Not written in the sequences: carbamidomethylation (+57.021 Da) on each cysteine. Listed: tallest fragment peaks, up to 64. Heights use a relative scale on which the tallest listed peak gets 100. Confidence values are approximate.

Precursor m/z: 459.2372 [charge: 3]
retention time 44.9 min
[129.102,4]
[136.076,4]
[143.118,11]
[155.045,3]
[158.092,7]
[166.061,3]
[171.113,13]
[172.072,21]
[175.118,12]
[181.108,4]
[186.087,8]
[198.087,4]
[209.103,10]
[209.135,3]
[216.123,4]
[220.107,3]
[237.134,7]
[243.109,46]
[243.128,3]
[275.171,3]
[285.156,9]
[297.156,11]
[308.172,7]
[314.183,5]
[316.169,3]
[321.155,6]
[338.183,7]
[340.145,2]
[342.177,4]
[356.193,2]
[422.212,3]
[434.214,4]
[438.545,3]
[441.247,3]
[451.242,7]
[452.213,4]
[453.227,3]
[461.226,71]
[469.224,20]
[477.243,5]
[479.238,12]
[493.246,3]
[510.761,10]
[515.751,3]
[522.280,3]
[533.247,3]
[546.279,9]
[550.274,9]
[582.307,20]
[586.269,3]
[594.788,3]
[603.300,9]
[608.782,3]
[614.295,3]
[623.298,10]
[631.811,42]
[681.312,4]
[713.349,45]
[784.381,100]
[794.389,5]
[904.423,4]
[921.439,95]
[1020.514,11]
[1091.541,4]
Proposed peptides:
1) LGNAVHAMIMYR (prob. 99%)
PTMs: none | Calculated monoisotopic mass: 1374.6900 Da | Intensity explained: 85% | Protein: Carnitine O-palmitoyltransferase 1, muscle isoform (Cpt1b, Q924X2) | Position in protein: 274-285 | Residues whose order the peaks leave open: none
Matched peaks:
  175.118 y1
  338.183 y2
  469.224 y3
  582.307 y4
  713.349 y5
  784.381 y6
  921.439 y7
  461.226 y7^2
  1020.514 y8
  510.761 y8^2
  1091.541 y9
  546.279 y9^2
  603.300 y10^2
  631.811 y11^2
  171.113 b2
  285.156 b3
  356.193 b4
  794.389 b8
  158.092 y1-17
  321.155 y2-17
  904.423 y7-17
  594.788 y10-17^2
  623.298 y11-17^2
  143.118 a2
  172.072 internal GN
  181.108 internal HA-28
  186.087 internal NA
  209.103 internal HA
  237.134 internal VH
  243.109 internal GNA
  308.172 internal AVH
  316.169 internal AMI
  340.145 internal HAM
  342.177 internal GNAV
  422.212 internal NAVH
  453.227 internal HAMI
  136.076 imm Y

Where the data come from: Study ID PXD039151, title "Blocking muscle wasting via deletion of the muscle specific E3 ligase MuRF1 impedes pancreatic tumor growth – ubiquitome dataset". Material from Mus musculus was analysed. Conditions of this sample: material: tibialis anterior muscle (pooled); extract: diGly (K-ε-GG) ubiquitin remnant peptide enrichment. Digested with trypsin. Fragmentation: HCD; instrument: Orbitrap Fusion Lumos.